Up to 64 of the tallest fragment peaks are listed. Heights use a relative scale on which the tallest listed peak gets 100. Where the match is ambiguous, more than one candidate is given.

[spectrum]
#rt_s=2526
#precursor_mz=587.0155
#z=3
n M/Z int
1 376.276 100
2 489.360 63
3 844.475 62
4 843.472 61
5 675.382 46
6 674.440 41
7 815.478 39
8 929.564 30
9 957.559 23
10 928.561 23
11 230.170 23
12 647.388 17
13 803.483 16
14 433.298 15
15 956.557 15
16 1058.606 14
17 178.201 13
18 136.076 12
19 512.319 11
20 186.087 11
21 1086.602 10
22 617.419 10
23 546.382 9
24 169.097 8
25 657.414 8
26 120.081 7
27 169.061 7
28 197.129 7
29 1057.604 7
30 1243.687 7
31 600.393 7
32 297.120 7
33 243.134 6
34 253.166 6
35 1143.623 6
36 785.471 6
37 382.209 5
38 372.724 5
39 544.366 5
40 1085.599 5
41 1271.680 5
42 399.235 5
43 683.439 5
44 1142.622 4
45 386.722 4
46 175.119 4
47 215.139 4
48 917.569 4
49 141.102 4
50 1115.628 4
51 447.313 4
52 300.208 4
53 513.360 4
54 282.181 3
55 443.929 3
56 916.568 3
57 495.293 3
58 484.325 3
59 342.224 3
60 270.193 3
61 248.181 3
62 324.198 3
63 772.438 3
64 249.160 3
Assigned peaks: 376.28 y1, 489.36 y2, 617.42 y3, 674.44 y4, 803.48 y5, 916.57 y6, 270.19 b2, 399.24 b3, 512.32 b4, 675.38 b5, 772.44 b6, 386.72 b6²⁺, 843.47 b7, 956.56 b8, 1085.60 b9, 1142.62 b10, 600.39 y3-NH3, 657.41 y4-NH3, 785.47 y5-H2O, 253.17 b2-NH3, 382.21 b3-NH3, 495.29 b4-NH3, 484.33 a4, 647.39 a5, 815.48 a7, 928.56 a8, 1057.60 a9, 141.10 int(PA-CO), 169.10 int(PA), 186.09 int(GQ), 215.14 int(EL-CO), 243.13 int(EL), 282.18 int(PAL), 136.08 Imm-Y, 230.17 cleaved tag, 844.48 b7 M+1, 1143.62 b10 M+1
Candidate: LRELYPALEGQLK[+229.1629]
Conf.: secure
Chemical formula: C78[13C]4H136N19[15N]O22
Theoretical neutral mass: 1758.0243 Da
Precursor error: +0.2 ppm
Protein match: UDP-glucose:glycoprotein glucosyltransferase 1 (Uggt1, Q6P5E4)
Location: 290-302
Taxon: Mus musculus
Order not fixed by the main ion series: L1-R2

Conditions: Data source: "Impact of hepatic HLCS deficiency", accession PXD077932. Species sampled: Mus musculus. Experimental condition: run type: fraction series; material: liver; genotype: Hlcs floxed; time: 24 h fasted; tmt mix: eGFP-injected control and iCre-injected Hlcs liver knockout; fraction: 2. Protein digestion was performed with trypsin. The instrument was Orbitrap Fusion Lumos, and the fragmentation method was HCD.